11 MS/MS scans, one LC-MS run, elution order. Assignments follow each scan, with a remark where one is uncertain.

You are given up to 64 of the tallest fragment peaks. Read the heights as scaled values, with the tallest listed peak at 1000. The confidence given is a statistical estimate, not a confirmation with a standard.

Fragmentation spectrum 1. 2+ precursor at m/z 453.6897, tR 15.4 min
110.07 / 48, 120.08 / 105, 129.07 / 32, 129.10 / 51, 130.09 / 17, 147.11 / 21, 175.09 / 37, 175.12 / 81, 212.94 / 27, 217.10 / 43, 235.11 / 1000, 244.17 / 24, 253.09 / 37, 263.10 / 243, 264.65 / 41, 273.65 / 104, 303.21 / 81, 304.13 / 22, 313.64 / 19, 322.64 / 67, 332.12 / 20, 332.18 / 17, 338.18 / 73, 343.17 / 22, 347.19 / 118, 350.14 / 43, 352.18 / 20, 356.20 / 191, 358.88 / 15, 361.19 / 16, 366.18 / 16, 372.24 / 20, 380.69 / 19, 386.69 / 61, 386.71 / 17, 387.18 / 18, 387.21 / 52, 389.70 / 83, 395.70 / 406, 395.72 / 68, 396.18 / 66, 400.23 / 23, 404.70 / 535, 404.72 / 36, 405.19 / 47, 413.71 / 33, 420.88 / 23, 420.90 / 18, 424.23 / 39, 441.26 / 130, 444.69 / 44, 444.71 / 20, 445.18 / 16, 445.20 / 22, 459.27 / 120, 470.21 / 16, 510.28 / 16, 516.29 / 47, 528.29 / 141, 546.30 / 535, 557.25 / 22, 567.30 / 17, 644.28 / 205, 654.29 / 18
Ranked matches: {"DFSSS(ph)KR": "90%", "DFSS(ph)SKR": "10%"}
The site of the modification is ambiguous.
Elemental formula: C34H56N11O16P; Share of listed intensity explained: 62%; Neutral mass: 905.365 Da
Matched peaks (first sequence): y1 (175.12); y2 (303.21); y3 (470.21); y4 (557.25); y5 (644.28); y5^2+ (322.64); y6^2+ (396.18); b2 (263.10); b3 (350.14); y3-H3PO4 (372.24); y4-H3PO4 (459.27); y5-H3PO4 (546.30); y5-H3PO4^2+ (273.65); y5-H2O^2+ (313.64); y6-H3PO4^2+ (347.19); b3-H2O (332.12); a2 (235.11); precursor-H3PO4^2+ (404.70); precursor-H2O^2+ (444.69); precursor-NH3^2+ (445.18); imm F (120.08)

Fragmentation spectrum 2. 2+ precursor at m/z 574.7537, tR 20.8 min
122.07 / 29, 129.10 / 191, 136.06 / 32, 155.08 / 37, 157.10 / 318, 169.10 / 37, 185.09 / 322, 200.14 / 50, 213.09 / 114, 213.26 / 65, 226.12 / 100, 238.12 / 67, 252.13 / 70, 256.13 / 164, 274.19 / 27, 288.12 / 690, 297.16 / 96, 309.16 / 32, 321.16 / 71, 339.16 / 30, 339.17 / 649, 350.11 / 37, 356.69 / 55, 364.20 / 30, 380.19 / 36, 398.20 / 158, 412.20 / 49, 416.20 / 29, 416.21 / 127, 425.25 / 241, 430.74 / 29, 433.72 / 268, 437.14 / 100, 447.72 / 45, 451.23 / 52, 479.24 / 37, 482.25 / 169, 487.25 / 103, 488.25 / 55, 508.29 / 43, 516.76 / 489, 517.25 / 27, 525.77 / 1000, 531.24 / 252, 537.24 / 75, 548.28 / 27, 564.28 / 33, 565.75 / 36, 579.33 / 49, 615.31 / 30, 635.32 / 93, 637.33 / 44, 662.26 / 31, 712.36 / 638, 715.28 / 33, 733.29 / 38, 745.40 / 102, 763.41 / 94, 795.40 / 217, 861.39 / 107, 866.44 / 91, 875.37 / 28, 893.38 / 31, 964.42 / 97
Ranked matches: no confident match
Neutral mass: 1147.493 Da

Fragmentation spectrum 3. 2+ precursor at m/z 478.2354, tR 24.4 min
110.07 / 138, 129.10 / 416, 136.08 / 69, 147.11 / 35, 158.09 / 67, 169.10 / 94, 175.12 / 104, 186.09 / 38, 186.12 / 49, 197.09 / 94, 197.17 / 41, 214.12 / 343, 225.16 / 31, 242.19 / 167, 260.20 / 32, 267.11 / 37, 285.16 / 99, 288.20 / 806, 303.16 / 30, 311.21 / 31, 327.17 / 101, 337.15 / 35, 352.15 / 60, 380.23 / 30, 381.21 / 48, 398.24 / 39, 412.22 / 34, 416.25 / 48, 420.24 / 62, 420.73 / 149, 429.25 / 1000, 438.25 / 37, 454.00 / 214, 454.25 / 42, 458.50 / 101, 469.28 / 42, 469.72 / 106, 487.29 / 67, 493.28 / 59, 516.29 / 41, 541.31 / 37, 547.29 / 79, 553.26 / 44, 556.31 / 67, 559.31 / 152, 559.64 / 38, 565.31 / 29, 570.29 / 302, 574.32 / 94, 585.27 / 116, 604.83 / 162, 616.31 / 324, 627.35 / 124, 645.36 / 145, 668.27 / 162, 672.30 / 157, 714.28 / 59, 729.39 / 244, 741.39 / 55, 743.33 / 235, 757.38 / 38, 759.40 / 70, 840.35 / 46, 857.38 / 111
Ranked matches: {"KLS(ph)SGDLR": "98%"}
Elemental formula: C36H67N12O16P; Share of listed intensity explained: 44%; Neutral mass: 954.456 Da
Matched peaks: y1 (175.12); y2 (288.20); y5 (547.29); y6 (714.28); b2 (242.19); b6 (668.27); y1-NH3 (158.09); y6-H3PO4 (616.31); y7-H3PO4 (729.39); b2-NH3 (225.16); b3-H3PO4 (311.21); b4-H3PO4 (398.24); b6-H3PO4 (570.29); precursor-H3PO4^2+ (429.25); precursor-NH3^2+ (469.72)

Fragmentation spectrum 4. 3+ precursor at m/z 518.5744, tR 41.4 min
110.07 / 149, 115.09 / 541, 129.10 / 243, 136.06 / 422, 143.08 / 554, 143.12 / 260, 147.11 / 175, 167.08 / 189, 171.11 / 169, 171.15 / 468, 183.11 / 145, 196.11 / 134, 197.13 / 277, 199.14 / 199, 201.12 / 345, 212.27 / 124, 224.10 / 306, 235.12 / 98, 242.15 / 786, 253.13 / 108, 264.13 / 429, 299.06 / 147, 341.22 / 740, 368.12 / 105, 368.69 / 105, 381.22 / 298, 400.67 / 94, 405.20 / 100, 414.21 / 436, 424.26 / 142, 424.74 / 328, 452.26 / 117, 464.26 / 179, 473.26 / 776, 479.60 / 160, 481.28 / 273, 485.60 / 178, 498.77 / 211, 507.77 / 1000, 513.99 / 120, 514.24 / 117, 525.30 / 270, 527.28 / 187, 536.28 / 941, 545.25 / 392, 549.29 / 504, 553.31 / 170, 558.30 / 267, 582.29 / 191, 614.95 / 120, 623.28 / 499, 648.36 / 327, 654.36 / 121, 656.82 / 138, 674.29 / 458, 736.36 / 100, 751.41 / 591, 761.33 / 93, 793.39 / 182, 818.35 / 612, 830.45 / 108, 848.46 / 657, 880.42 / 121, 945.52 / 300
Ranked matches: {"RQEMESGITT(ph)PPK": "90%", "RQEMESGIT(ph)TPPK": "10%"}
The site of the modification is ambiguous.
Elemental formula: C61H105N18O25PS; Share of listed intensity explained: 25%; Neutral mass: 1552.701 Da
Matched peaks (first sequence): y1 (147.11); y3 (341.22); y3^2+ (171.11); y5 (623.28); y6 (736.36); y6^2+ (368.69); y7 (793.39); y8 (880.42); b3 (414.21); b4 (545.25); b5 (674.29); b6 (761.33); b7 (818.35); y1-H2O (129.10); y4-H3PO4 (424.26); y5-H3PO4 (525.30); b7-H2O^2+ (400.67)

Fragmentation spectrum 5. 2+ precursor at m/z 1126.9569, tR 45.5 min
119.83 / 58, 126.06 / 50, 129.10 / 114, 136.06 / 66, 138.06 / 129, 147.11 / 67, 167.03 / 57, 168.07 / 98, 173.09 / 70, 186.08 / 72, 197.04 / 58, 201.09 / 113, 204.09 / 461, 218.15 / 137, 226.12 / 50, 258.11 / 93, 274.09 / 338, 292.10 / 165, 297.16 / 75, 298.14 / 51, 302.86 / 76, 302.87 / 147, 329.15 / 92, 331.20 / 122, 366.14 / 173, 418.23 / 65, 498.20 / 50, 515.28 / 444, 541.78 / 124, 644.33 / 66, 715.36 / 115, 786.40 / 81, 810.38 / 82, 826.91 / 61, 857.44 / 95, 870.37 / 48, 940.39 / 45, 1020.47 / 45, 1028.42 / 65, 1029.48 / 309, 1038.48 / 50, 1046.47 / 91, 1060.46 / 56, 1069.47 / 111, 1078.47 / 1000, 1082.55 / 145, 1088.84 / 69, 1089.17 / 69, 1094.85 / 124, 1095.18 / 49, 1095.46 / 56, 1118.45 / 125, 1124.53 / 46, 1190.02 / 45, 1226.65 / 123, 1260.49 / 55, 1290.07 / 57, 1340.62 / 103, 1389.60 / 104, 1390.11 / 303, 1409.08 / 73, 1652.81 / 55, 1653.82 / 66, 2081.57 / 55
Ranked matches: {"T(ph)ESVTSGPM(ox)SPEGSPSKS(ph)PSK": "35%", "TESVTSGPM(ox)S(ph)PEGSPSKS(ph)PSK": "20%", "T(ph)ESVTSGPM(ox)SPEGSPS(ph)KSPSK": "10%", "TESVTSGPM(ox)S(ph)PEGSPS(ph)KSPSK": "5%"}
The site of the modification is ambiguous.
Neutral mass: 2251.899 Da
Matched peaks (first sequence): y1 (147.11); y3 (331.20); y4 (498.20); y7 (810.38); y1-H2O (129.10); y11-H3PO4 (1082.55); y11-H3PO4^2+ (541.78); y17-NH3^2+ (870.37); precursor-NH3^2+ (1118.45)

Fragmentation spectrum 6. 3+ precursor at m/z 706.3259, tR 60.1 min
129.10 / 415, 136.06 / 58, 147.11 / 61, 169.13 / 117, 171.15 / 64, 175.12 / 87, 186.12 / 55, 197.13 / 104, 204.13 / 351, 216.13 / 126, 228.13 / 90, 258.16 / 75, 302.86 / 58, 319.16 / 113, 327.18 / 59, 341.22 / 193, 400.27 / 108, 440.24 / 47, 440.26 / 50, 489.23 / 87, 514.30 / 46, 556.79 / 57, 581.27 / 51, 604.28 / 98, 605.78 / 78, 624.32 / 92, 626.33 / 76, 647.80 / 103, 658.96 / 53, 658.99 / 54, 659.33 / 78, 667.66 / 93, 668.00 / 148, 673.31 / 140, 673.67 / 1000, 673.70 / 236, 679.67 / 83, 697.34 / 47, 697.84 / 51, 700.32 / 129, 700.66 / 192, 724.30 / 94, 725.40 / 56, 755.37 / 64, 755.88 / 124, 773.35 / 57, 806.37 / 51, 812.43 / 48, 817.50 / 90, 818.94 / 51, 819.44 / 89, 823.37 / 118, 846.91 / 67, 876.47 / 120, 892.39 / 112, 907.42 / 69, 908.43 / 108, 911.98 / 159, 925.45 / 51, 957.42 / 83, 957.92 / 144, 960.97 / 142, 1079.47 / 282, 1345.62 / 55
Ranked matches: {"RTS(ph)LGEVSKGDTMENLDGK": "95%"}
Elemental formula: C82H142N25O36PS; Share of listed intensity explained: 60%; Neutral mass: 2115.956 Da
Matched peaks: y1 (147.11); y2 (204.13); y3 (319.16); y7 (806.37); y8 (907.42); y10 (1079.47); y11^2+ (604.28); y12^2+ (647.80); y13^2+ (697.34); y16^2+ (846.91); b2 (258.16); b6 (724.30); b7 (823.37); b11^2+ (605.78); b17^2+ (957.42); y1-H2O (129.10); y2-H2O (186.12); b3-H3PO4 (327.18); b4-H3PO4 (440.26); b6-H3PO4 (626.33); b7-H3PO4 (725.40); b8-H3PO4 (812.43); b8-H2O (892.39); b11-H3PO4^2+ (556.79); b17-H3PO4^2+ (908.43); precursor-H3PO4^3+ (673.67); precursor-H2O^3+ (700.32); precursor-NH3^3+ (700.66); SK internal (216.13); NL internal (228.13); y13^2+ 13C (697.84); b17^2+ 13C (957.92)

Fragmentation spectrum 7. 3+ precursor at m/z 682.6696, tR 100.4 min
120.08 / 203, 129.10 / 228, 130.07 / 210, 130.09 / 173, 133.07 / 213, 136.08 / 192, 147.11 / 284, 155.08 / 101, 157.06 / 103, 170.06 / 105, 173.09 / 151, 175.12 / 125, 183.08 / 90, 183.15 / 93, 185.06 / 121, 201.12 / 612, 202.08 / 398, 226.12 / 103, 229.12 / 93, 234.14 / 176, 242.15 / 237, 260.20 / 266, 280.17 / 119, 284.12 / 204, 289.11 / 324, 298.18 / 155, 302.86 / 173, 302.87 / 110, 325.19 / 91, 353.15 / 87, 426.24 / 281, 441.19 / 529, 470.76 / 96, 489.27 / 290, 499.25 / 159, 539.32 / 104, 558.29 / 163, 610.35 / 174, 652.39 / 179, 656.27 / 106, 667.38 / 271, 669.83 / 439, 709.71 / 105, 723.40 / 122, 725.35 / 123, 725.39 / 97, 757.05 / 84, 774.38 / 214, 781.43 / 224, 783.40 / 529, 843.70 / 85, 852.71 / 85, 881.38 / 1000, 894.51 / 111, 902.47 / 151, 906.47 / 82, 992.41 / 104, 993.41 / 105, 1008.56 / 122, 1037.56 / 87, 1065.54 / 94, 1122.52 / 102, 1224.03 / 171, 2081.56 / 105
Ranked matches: {"SNSPLPSIQLQPQS(ph)PSASK": "98%"}
Elemental formula: C84H141N24O33P; Share of listed intensity explained: 58%; Neutral mass: 2044.987 Da
Matched peaks: y1 (147.11); y2 (234.14); y5 (489.27); y6 (656.27); y8 (881.38); y8^2+ (441.19); y10 (1122.52); y14^2+ (774.38); b2 (202.08); b3 (289.11); b5 (499.25); b10 (1037.56); y1-H2O (129.10); y1-NH3 (130.09); y6-H3PO4 (558.29); y8-H3PO4 (783.40); y9-NH3 (992.41); y14-H3PO4^2+ (725.39); b2-NH3 (185.06); b9-H2O (906.47); SI internal (201.12); QP internal (226.12); IQ internal (242.15); SPL-H2O internal (280.17); SPL internal (298.18); PSIQ internal (426.24); PSIQL internal (539.32); PSIQLQ internal (667.38); y9-NH3 13C (993.41)

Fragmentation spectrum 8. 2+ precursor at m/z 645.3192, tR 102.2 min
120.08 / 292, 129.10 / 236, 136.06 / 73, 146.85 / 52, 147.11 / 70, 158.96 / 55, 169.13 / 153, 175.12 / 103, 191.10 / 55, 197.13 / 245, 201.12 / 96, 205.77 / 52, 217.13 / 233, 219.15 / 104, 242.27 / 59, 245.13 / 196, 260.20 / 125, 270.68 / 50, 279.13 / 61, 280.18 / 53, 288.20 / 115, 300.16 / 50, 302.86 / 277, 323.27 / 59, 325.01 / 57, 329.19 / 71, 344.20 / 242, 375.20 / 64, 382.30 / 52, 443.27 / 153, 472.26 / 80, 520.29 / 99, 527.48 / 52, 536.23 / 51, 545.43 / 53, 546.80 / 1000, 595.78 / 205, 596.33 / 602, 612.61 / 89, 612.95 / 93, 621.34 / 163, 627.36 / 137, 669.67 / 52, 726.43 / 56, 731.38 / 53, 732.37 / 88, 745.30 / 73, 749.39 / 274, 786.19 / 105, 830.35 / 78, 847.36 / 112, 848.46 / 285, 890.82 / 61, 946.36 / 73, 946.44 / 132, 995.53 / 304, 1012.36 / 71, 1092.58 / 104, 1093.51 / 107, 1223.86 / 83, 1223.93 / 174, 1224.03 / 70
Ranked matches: {"VPFVQTYS(ph)LR": "90%", "VPFVQT(ph)YSLR": "5%"}
The site of the modification is ambiguous.
Elemental formula: C57H89N14O18P; Share of listed intensity explained: 63%; Neutral mass: 1288.624 Da
Matched peaks (first sequence): y1 (175.12); y2 (288.20); y6 (847.36); y7 (946.44); y8 (1093.51); y9^2+ (595.78); b2 (197.13); b3 (344.20); b4 (443.27); y4-H3PO4 (520.29); y5-H3PO4 (621.34); y6-H3PO4 (749.39); y6-NH3 (830.35); y6-H3PO4^2+ (375.20); y7-H3PO4 (848.46); y8-H3PO4 (995.53); y9-H3PO4 (1092.58); y9-H3PO4^2+ (546.80); a2 (169.13); precursor-H3PO4^2+ (596.33); PF-CO internal (217.13); PF internal (245.13); PFVQ internal (472.26); imm F (120.08)

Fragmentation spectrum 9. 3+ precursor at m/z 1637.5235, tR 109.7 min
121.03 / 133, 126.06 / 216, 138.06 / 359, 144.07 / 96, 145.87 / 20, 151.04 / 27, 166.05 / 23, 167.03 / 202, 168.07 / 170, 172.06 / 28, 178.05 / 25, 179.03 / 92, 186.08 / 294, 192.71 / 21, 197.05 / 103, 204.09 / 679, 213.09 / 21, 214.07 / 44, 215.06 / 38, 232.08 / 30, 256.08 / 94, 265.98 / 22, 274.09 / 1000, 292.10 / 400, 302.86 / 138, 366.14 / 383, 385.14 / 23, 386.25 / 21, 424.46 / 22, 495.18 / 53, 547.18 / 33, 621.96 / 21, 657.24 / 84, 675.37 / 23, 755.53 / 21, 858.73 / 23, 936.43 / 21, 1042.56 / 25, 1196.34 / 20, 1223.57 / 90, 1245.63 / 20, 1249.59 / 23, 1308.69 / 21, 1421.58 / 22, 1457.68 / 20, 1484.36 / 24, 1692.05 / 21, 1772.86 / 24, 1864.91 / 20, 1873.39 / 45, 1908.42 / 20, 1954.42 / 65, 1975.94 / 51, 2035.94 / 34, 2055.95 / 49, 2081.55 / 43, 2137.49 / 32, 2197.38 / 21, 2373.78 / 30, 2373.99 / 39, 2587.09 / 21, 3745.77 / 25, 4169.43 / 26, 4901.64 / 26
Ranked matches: no peptide assigned
Neutral mass: 4909.549 Da

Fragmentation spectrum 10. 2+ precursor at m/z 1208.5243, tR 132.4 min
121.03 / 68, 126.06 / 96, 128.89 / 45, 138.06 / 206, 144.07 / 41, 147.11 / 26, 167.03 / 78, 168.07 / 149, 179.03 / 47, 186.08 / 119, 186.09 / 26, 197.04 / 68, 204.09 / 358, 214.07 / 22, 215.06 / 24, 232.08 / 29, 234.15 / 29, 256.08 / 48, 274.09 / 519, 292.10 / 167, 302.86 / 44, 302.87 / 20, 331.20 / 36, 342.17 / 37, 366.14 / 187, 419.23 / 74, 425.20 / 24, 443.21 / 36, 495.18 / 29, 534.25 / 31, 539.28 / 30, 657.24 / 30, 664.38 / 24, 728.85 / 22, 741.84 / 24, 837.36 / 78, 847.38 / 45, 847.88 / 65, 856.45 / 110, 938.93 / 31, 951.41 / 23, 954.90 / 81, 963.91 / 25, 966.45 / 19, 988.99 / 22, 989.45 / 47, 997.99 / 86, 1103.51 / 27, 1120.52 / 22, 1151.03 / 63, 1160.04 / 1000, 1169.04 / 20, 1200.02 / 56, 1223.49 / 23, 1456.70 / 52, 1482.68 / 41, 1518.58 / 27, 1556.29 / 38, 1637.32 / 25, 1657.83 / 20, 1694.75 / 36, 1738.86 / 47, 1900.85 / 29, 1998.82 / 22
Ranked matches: {"(ac)-AVETLS(ph)PDWEFDRVDDGSQK": "90%"}
Elemental formula: C101H151N26O41P; Share of listed intensity explained: 8%; Neutral mass: 2415.034 Da
Matched peaks: y1 (147.11); y4 (419.23); y5 (534.25); y14^2+ (847.38); b3 (342.17); b4 (443.21); b4-H2O (425.20); precursor-NH3^2+ (1200.02); y14^2+ 13C (847.88)

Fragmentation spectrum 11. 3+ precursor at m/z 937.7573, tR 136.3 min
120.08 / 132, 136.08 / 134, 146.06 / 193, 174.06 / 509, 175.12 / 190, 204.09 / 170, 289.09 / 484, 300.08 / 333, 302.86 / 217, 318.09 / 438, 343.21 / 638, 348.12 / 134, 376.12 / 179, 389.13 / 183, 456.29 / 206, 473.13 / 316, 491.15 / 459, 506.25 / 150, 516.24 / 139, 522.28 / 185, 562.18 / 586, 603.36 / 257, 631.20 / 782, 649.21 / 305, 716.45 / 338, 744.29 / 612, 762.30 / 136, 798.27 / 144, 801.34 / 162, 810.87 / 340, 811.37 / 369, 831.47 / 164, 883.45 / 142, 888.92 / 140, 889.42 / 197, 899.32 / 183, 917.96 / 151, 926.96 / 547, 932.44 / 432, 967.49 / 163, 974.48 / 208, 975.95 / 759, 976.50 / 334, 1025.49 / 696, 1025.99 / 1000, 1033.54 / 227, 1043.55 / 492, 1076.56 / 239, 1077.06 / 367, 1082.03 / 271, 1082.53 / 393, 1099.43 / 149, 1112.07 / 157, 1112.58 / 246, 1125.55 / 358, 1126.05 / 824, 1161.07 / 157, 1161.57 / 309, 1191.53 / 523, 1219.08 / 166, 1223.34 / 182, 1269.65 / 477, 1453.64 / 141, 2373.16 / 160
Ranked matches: {"(ac)-MDSDASLVSSRPSS(ph)PEPDDLFLPAR": "85%", "(ac)-MDSDASLVSSRPS(ph)SPEPDDLFLPAR": "10%"}
The site of the modification is ambiguous.
Elemental formula: C116H184N31O46PS; Share of listed intensity explained: 86%; Neutral mass: 2810.250 Da
Matched peaks (first sequence): y1 (175.12); y3 (343.21); y4 (456.29); y5 (603.36); y6 (716.45); y7 (831.47); y9 (1043.55); y9^2+ (522.28); y11 (1269.65); y14^2+ (810.87); y15^2+ (888.92); y16^2+ (932.44); y17^2+ (975.95); y18^2+ (1025.49); y19^2+ (1082.03); y20^2+ (1125.55); y21^2+ (1161.07); b1 (174.06); b2 (289.09); b3 (376.12); b4 (491.15); b5 (562.18); b6 (649.21); b7 (762.30); b11 (1191.53); y16-H3PO4^2+ (883.45); y17-H3PO4^2+ (926.96); y18-H3PO4^2+ (976.50); y20-H3PO4^2+ (1076.56); y21-H3PO4^2+ (1112.07); b4-H2O (473.13); b6-H2O (631.20); b7-H2O (744.29); a1 (146.06); a3 (348.12); DSD-H2O internal (300.08); DSD internal (318.09); DSDA internal (389.13); imm F (120.08); y14^2+ 13C (811.37); y15^2+ 13C (889.42); y18^2+ 13C (1025.99); y20-H3PO4^2+ 13C (1077.06); y19^2+ 13C (1082.53); y21-H3PO4^2+ 13C (1112.58); y20^2+ 13C (1126.05); y21^2+ 13C (1161.57)

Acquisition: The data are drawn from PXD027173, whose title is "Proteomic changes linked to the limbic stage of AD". Species: Homo sapiens. Sample conditions: material: brain tissue, entorhinal cortex; clinical group: Alzheimer's disease (Braak stage III-IV); extract: Fe(III)-IMAC phosphopeptide enrichment. Digestion enzyme: trypsin. The peptide ions were fragmented by HCD; the mass spectrometer was Q Exactive HF.